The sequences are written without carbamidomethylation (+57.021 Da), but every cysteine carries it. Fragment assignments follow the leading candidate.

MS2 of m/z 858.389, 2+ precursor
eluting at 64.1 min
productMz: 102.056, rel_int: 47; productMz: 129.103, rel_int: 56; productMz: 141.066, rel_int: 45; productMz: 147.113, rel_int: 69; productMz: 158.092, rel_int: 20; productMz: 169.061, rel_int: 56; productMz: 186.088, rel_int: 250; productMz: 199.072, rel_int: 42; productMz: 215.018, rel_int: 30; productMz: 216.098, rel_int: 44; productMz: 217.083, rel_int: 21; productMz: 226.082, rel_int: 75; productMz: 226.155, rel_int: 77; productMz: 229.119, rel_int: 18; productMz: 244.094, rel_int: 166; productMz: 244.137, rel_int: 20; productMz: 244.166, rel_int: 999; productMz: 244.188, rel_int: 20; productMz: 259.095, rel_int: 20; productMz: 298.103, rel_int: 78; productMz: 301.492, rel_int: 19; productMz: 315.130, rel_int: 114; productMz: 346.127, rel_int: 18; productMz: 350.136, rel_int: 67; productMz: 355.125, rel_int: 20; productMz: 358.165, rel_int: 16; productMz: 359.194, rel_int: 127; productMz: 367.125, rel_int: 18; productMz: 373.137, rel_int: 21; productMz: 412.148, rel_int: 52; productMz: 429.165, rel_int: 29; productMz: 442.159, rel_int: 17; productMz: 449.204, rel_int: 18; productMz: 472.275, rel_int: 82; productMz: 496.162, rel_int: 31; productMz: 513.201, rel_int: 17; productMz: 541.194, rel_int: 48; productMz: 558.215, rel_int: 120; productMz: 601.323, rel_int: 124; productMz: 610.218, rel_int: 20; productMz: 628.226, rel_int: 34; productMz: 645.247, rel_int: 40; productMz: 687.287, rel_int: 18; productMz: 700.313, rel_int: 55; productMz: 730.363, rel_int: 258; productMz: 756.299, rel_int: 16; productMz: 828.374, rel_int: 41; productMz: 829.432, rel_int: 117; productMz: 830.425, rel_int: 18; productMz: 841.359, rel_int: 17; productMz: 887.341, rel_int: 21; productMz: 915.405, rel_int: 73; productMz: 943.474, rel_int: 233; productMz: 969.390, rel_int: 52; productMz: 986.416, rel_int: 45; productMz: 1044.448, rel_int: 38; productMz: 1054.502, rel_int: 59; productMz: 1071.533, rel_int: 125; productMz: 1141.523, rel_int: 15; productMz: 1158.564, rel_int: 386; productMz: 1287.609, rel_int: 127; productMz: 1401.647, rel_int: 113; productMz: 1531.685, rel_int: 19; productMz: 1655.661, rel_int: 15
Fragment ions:
244.166 y2
1158.564 y10
730.363 y6
186.088 b2
943.474 y8
244.094 NE internal
359.194 y3
1287.609 y11
1071.533 y9
601.323 y5
558.215 b5
829.432 y7
315.130 b3
1401.647 y12
472.275 y4
298.103 b3-NH3
226.155 y2-H2O
226.082 NE-H2O internal
147.113 y1
1054.502 y9-NH3
169.061 b2-NH3
129.103 y1-H2O
412.148 b4-NH3
969.390 b9-NH3
541.194 b5-NH3
102.056 E immonium
986.416 b9
216.098 SQ internal
199.072 ES-H2O internal
645.247 b6
628.226 b6-NH3
373.137 ENE internal
887.341 b8
217.083 ES internal
158.092 a2
259.095 EE internal
355.125 ENE-H2O internal
229.119 VE internal
Proposed peptides:
  ANENESQNVEELDPK (almost certain, 99%)
Modifications: none | Molecular formula: C69H110N20O31 | Calculated mass: 1714.7646 Da | Cleavages seen: 13 of 14 | Organism: Gallus gallus | Observed mass: 1714.763 Da | Stretches of unproven order: A1-N2

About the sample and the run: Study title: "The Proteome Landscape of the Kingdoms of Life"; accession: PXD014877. Conditions of this sample: organism: Gallus gallus; fraction: high-pH fraction 7. Digested with trypsin. Tandem mass spectra were obtained on Q Exactive by means of HCD fragmentation.